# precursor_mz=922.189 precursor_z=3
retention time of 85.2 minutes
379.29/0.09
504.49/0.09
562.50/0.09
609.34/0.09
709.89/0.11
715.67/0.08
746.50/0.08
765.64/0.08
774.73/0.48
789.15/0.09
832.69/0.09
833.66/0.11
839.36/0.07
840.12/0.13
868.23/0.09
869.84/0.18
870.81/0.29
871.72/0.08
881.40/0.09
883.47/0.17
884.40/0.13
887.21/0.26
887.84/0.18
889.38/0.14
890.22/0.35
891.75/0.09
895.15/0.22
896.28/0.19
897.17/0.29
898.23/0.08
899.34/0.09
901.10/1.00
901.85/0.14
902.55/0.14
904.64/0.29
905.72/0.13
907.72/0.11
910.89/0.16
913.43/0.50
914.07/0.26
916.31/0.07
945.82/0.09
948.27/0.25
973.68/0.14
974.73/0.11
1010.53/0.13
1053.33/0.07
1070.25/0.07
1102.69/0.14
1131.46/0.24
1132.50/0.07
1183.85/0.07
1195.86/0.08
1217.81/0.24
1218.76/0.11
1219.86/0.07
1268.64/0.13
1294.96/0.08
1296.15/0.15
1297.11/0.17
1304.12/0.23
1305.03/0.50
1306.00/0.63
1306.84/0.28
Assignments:
* 774.73 = y8++
* 1131.46 = b13++
* 1217.81 = b7
* 973.68 = b5
* 1102.69 = b6
* 1010.53 = b11++
* 1218.76 = b7 iso1
* 709.89 = y7++
* 974.73 = b5 iso1
* 945.82 = b10++
* 504.49 = y2
* 609.34 = b7++
* 746.50 = y4
* 765.64 = y8-H2O++
* 916.31 = p-H2O+++
Ranked matches:
  (+229.16)-AVTK(+229.16)DEDEWK(+229.16)ELEQK(+229.16) (confidence 99%)
Chemical formula: C112[13C]16H206N24[15N]4O38; Bonds covered: 7 of 14; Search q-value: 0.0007; Protein: Protein CDV3 homolog (CDV3, Q9UKY7); Protein positions: 77-91; Observed mass: 2763.545 Da; Order not shown by the fragments: A1-D5, W9-K10, L12-E13, Q14-K15

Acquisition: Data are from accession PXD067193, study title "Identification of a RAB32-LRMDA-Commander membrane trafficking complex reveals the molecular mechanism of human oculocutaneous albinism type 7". This sample is of Homo sapiens origin. Conditions of this sample: material: GFP-trap pulldown from cultured cells; treatment: GFP-trap pull-down; method: TMT 10plex, high-pH fractionated, SPS-MS3, Proteome Discoverer result file. The protein sample was treated with trypsin for digestion. The fragments were produced by CID. Fragment m/z values are accurate only to about 0.5.